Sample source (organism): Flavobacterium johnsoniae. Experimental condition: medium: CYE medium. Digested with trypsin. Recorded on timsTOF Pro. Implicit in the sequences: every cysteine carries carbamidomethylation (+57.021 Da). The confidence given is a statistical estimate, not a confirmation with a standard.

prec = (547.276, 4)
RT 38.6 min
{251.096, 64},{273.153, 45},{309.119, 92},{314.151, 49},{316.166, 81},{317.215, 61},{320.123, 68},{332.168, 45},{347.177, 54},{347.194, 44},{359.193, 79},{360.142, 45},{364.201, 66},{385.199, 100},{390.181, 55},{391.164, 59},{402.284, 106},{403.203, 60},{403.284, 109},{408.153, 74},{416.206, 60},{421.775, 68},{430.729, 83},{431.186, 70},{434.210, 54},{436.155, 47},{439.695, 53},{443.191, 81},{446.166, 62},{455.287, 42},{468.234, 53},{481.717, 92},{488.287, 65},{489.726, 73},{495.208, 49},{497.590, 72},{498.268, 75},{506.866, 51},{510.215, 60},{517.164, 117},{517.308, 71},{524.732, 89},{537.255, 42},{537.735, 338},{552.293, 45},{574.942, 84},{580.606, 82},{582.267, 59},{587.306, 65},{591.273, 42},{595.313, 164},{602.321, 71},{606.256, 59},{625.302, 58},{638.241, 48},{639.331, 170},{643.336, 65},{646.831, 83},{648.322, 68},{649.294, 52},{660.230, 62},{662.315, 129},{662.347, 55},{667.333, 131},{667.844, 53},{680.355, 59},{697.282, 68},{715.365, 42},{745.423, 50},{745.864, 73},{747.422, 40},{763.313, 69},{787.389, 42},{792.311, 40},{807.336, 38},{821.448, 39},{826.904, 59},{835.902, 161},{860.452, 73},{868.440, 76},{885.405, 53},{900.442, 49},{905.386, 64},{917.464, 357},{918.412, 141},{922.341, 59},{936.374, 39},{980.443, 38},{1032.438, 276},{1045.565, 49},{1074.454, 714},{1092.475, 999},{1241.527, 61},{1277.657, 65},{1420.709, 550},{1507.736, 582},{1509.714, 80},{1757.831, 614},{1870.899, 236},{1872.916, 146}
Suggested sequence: IAMLSYSSGSSGKGDEVDKVR - 99%
Modified residues: none | Calculated monoisotopic mass: 2185.0685 Da | Intensity explained: 33% | Cleavages seen: 13 of 20 | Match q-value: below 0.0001 | Source protein: Phosphate acetyltransferase (SAMN05444388_10446, A0A1M5M4L0) | Protein positions: 570-590 | Taxon: Flavobacterium johnsoniae | Precursor neutral mass: 2185.075 Da | Order not fixed by the main ion series: I1-M3, G9-S10, S11-G12, E16-V17, K19-R21
Interpreted peaks: 316.166: b3 | 402.284: y3 | 403.203: internal AMLS | 430.729: y7++ | 498.268: b5-H2O | 517.308: y4 | 595.313: y11++ | 667.333: y13++ | 745.423: y6 | 745.864: y15-NH3++ | 826.904: y16-H2O++ | 835.902: y16++ | 860.452: y7 | 900.442: y8-NH3 | 917.464: y8 | 1045.565: y9 | 1420.709: y14 | 1507.736: y15 | 1757.831: y17 | 1870.899: y18